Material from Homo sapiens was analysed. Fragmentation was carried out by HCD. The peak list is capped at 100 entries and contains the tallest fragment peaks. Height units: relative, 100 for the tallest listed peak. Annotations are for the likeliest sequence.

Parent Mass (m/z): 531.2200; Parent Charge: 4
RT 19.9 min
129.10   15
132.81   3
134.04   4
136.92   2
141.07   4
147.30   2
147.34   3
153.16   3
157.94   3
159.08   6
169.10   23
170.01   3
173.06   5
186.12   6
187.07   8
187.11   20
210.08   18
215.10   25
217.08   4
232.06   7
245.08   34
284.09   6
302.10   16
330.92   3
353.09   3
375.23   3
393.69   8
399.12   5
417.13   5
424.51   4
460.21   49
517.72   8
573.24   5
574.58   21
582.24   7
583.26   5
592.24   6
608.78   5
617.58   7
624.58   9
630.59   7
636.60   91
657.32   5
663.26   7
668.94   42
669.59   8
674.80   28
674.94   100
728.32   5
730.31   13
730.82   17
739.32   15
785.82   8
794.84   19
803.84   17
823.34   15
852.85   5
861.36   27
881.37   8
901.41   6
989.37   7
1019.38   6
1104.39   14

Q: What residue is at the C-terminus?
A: The residue is aspartate (D).

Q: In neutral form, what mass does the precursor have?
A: 2120.851 Da, found by subtracting 1.00728 from the m/z and multiplying the difference by 4.

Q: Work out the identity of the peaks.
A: 134.04 = y1 | 460.21 = y8++ | 517.72 = y9++ | 582.24 = y10++ | 674.80 = y12++ | 739.32 = y13++ | 803.84 = y14++ | 861.36 = y15++ | 574.58 = y15+++ | 617.58 = y16+++ | 636.60 = y17+++ | 674.94 = y18+++ | 215.10 = b2 | 245.08 = y2-H2O | 573.24 = y10-H2O++ | 730.31 = y13-H2O++ | 730.82 = y13-NH3++ | 794.84 = y14-H2O++ | 852.85 = y15-NH3++ | 187.11 = a2 | 159.08 = internal GE-CO | 173.06 = internal DG | 186.12 = internal GK | 187.07 = internal GE | 284.09 = internal DGE-H2O | 302.10 = internal DGE | 417.13 = internal DGED

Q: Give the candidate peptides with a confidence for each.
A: VDGEDEEGKEDGREEGKED
Confidence in the match: high, 90%

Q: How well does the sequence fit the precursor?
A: We calculate m/z 531.2227, so the error is -5.1 ppm.

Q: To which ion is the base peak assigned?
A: For m/z 674.94, the assignment is y18+++: the last 18 residues (DGEDEEGKEDGREEGKED), charge 3+.

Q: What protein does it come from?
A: A-kinase anchor protein 8-like (AKAP8L, Q9ULX6), residues 328 to 346.

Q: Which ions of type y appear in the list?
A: y1, y8, y9, y10, y12, y13, y14, y15, y16, y17 and y18.